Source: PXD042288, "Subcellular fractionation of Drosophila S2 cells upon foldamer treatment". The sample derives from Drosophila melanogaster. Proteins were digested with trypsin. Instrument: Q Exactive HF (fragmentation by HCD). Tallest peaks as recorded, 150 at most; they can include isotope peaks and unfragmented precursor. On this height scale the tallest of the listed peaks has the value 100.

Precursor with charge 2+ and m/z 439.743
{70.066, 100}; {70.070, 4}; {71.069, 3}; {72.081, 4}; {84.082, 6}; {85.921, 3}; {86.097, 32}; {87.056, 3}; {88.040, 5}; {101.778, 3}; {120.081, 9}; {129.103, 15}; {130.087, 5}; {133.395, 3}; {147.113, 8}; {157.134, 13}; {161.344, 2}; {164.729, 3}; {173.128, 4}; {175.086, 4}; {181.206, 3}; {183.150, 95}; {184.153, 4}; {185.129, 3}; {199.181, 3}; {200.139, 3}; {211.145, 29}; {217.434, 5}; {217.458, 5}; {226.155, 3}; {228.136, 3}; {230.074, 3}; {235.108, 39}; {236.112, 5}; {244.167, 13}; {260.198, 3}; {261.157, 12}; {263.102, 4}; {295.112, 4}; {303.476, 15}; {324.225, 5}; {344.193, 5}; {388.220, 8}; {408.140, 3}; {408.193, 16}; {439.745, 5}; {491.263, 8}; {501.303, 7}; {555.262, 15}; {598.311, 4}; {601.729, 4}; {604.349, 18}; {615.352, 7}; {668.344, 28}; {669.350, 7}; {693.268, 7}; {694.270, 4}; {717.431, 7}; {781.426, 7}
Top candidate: PILFM(ox)NK
Estimated probability: 0.99
Alternative assignments: n/a
Chemical formula: C41H67N9O10S; Calculated mass: 877.4732 Da; Bond coverage: 6 of 6; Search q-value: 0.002; Protein's organism: Drosophila melanogaster; Observed mass: 877.471 Da; Order taken from the database: none
Annotated peaks:
  147.113 y1+
  261.157 y2+
  408.193 y3+
  555.262 y4+
  668.344 y5+
  781.426 y6+
  211.145 b2+
  324.225 b3+
  129.103 y1-H2O+
  130.087 y1-NH3+
  344.193 y3-CH4SO+
  491.263 y4-CH4SO+
  604.349 y5-CH4SO+
  717.431 y6-CH4SO+
  183.150 a2+
  439.745 p++
  295.112 internal FM(ox)
  70.066 Imm-P
  84.082 Imm-K-NH3
  86.097 Imm-L/I
  87.056 Imm-N
  120.081 Imm-F
  71.069 Imm-P iso1
  184.153 a2+ iso1
  669.350 y5+ iso1